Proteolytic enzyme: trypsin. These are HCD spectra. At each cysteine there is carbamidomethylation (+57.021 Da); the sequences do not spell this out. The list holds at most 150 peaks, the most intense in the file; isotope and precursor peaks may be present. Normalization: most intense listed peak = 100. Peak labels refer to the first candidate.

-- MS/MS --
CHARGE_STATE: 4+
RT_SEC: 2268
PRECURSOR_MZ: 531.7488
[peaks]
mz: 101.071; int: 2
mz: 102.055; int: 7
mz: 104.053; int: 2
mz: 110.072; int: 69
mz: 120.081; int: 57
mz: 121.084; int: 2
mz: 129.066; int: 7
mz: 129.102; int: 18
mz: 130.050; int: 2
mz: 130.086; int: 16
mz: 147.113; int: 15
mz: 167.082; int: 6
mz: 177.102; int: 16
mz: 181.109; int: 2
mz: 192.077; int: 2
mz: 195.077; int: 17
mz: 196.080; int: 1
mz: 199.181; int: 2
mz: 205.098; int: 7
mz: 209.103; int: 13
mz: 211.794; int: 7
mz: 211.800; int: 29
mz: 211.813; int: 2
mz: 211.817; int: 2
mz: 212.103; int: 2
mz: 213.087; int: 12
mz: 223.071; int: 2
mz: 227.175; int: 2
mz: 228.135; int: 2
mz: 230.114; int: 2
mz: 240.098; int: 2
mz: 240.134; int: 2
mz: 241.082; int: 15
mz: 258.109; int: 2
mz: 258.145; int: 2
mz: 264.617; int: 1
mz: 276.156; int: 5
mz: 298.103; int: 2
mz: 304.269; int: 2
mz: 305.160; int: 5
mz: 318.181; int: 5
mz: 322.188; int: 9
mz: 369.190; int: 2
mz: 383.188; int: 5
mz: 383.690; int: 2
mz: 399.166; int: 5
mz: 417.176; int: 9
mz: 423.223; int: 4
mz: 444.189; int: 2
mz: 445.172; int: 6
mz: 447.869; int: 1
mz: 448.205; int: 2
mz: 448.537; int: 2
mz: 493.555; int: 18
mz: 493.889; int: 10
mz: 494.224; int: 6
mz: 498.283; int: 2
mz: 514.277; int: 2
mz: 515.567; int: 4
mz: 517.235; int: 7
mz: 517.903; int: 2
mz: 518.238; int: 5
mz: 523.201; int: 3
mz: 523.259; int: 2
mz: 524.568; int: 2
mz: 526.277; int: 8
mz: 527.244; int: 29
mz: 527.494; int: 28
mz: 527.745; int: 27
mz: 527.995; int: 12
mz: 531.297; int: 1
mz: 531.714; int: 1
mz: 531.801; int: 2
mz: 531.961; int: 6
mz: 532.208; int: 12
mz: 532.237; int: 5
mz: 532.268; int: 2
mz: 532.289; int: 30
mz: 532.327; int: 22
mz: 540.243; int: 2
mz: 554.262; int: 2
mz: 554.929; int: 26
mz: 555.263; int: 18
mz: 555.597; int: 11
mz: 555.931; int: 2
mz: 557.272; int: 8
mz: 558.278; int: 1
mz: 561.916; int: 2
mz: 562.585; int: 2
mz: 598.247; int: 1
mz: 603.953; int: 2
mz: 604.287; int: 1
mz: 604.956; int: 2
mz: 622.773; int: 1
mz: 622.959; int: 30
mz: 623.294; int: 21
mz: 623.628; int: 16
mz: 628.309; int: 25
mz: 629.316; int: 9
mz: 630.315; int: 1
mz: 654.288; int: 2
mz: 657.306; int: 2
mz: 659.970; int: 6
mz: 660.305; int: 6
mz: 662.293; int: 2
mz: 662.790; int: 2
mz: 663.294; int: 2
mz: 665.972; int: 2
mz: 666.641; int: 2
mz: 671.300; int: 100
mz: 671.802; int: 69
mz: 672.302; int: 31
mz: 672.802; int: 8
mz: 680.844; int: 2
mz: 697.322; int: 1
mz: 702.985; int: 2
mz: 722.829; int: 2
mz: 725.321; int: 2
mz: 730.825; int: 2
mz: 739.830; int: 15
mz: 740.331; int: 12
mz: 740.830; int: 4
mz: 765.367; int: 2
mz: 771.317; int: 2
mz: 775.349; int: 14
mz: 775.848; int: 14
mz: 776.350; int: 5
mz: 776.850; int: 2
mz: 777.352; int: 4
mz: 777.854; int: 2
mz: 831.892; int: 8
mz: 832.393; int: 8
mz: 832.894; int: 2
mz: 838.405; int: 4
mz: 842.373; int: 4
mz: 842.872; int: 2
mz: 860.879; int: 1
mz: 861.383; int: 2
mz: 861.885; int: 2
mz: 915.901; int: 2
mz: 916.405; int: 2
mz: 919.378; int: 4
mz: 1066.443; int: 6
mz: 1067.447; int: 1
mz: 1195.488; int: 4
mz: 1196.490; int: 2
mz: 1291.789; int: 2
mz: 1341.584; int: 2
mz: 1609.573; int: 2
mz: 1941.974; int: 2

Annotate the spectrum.
147.113 (y1 +K), 276.156 (y2 +E), 423.223 (y3 +F), 554.262 (y4 +M), 771.317 (y6 +GC), 622.773 (y10++), 1341.584 (y11 +P), 671.300 (y11++), 447.869 (y11+++), 739.830 (y12++ +H), 493.555 (y12+++), 775.349 (y13++ +A), 517.235 (y13+++), 831.892 (y14++ +L), 554.929 (y14+++), 603.953 (y15+++ +F), 622.959 (y16+++ +G), 665.972 (y17+++ +E), 258.109 (b2 +QE), 129.102 (y1-H2O), 130.086 (y1-NH3), 258.145 (y2-H2O), 662.293 (y11-H2O++), 730.825 (y12-H2O++), 240.098 (b2-H2O), 241.082 (b2-NH3), 298.103 (b3-NH3), 444.189 (b4-H2O), 445.172 (b4-NH3), 557.272 (b5-H2O), 628.309 (b6-H2O), 765.367 (b7-H2O), 383.188 (b7-H2O++), 697.322 (b13-NH3++), 842.373 (b15-H2O++), 915.901 (b16-H2O++), 101.071 (a1), 230.114 (a2), 527.244 (precursor-H2O++++), 527.494 (precursor-NH3++++), 177.102 (internal GF-CO), 181.109 (internal AH-CO), 205.098 (internal GF), 209.103 (internal AH), 318.181 (internal GFL), 322.188 (internal LAH), 102.055 (immonium E), 104.053 (immonium M), 110.072 (immonium H), 120.081 (immonium F), 121.084 (immonium F 13C), 383.690 (b7-H2O++ 13C), 448.205 (y11+++ 13C), 448.537 (y11+++ 13C2), 493.889 (y12+++ 13C), 494.224 (y12+++ 13C2), 527.745 (precursor-NH3++++ 13C), 527.995 (precursor-NH3++++ 13C2), 555.263 (y14+++ 13C), 555.597 (y14+++ 13C2), 555.931 (y14+++ 13C3), 558.278 (b5-H2O 13C), 604.287 (y15+++ 13C), 623.294 (y16+++ 13C), 623.628 (y16+++ 13C2), 629.316 (b6-H2O 13C), 630.315 (b6-H2O 13C2), 662.790 (y11-H2O++ 13C), 663.294 (y11-H2O++ 13C2), 671.802 (y11++ 13C), 672.302 (y11++ 13C2), 672.802 (y11++ 13C3), 740.331 (y12++ 13C), 740.830 (y12++ 13C2), 775.848 (y13++ 13C), 776.350 (y13++ 13C2), 776.850 (y13++ 13C3), 832.393 (y14++ 13C), 832.894 (y14++ 13C2), 842.872 (b15-H2O++ 13C), 916.405 (b16-H2O++ 13C)

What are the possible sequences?
#1 QEGFLAHPSRTEGCMFEK (confidence 0.99)

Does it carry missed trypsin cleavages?
1 (after R10).

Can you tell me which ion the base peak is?
m/z 671.300 = y11++; the last 11 residues (PSRTEGCMFEK), charge 2+.

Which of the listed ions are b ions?
b2.